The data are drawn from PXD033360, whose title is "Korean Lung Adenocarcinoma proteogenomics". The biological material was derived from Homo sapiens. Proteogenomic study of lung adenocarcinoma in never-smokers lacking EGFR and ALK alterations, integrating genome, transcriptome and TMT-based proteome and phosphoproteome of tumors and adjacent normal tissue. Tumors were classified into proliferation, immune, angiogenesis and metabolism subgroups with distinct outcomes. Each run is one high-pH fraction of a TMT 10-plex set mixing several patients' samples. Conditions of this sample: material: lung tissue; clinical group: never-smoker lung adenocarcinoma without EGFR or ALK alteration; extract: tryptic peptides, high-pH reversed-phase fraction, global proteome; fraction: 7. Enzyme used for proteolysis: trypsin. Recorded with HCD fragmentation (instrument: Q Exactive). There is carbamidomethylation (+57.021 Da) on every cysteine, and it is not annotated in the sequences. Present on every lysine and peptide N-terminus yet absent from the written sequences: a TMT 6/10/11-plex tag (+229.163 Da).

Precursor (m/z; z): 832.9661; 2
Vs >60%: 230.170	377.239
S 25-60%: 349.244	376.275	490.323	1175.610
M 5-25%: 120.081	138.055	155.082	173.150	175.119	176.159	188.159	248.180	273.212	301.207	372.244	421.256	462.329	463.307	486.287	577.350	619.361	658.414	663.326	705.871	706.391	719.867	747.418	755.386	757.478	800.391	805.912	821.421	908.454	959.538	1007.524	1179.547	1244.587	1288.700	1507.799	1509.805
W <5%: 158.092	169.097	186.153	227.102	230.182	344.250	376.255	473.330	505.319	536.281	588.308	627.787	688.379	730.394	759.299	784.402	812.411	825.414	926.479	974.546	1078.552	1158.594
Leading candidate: FLPAVSDENSK
Chance of being right: 99%
PTMs: only the fixed ones; Theoretical neutral mass: 1663.9187 Da; Precursor error: -0.6 ppm; Matched intensity: 64%; Source protein: 28S rRNA (cytosine(4447)-C(5))-methyltransferase (NOP2, P46087); Location: 31-41; Measured neutral mass: 1663.918 Da
Annotated peaks: 230.170 -> tag ion; 377.239 -> b1; 490.323 -> b2; 1175.610 -> y9; 376.275 -> y1; 349.244 -> a1; 462.329 -> a2; 908.454 -> y6; 706.391 -> y4; 463.307 -> y2; 658.414 -> b4; 577.350 -> y3; 1007.524 -> y7; 1288.700 -> y10; 120.081 -> imm(F); 757.478 -> b5; 821.421 -> y5; 959.538 -> b7; 588.308 -> y9++; 1158.594 -> y9-NH3; 688.379 -> y4-H2O; 1078.552 -> y8; 169.097 -> internal PA
Likely also present: AANPGCSLEDFVR, charge 2, m/z 832.92; its peaks: 175.119 -> y1; 372.244 -> b2; 421.256 -> y3; 486.287 -> b3; 536.281 -> y4; 800.391 -> b6; 1179.547 -> y10